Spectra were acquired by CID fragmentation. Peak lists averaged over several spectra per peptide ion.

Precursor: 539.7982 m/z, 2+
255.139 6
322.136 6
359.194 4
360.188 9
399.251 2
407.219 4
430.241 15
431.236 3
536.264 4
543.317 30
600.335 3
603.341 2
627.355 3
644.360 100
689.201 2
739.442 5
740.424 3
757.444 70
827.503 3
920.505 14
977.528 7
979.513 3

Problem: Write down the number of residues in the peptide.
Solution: Residues: 10.

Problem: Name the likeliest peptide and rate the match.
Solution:
1. TGYLTLASPR (firm)

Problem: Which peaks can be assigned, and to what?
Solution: 255.139 is y2-17, 322.136 is b3, 359.194 is y3, 399.251 is LTLA internal, 430.241 is y4, 431.236 is y4 13C, 536.264 is b5, 543.317 is y5, 644.360 is y6, 739.442 is y7-18, 740.424 is y7-17, 757.444 is y7, 920.505 is y8, 977.528 is y9